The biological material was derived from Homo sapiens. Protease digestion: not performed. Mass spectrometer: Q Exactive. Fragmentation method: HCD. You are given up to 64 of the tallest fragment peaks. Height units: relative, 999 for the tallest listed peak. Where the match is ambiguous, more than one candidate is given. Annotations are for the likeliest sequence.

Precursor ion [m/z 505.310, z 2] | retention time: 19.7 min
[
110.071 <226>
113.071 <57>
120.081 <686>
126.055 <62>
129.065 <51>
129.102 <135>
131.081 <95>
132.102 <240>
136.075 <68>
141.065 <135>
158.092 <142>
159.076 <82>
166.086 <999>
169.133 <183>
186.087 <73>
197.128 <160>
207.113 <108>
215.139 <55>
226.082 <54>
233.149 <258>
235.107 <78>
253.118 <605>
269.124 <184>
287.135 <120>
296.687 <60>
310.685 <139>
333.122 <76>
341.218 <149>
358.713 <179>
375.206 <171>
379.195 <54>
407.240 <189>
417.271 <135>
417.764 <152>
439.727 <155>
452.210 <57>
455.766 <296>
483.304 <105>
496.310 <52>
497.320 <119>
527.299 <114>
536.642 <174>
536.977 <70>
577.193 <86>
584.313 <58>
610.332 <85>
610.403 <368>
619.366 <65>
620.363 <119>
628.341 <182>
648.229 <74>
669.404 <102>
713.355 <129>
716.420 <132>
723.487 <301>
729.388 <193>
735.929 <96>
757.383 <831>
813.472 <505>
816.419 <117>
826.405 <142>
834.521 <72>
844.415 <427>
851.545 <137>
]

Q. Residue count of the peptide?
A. Residue count: 9.

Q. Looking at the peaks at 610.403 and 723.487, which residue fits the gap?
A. The step is 113.084; leucine or isoleucine (L/I) has residue mass 113.084 and matches it.

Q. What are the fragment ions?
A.
- y3, 341.218
- y4, 497.320
- y5, 610.403
- y6, 723.487
- y7, 851.545
- b2, 159.076
- b3, 287.135
- b6, 669.404
- y1-H2O, 129.102
- y7-NH3, 834.521
- y7-NH3++, 417.764
- b2-H2O, 141.065
- b3-H2O, 269.124
- a2, 131.081
- prec-H2O++, 496.310

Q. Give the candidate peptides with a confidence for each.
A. GTQILRPPK
Estimated probability: 99%
Competing matches: -

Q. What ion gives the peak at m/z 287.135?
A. The peak at m/z 287.135 is the ion b3, which here means the first 3 residues (GTQ), charge 1+.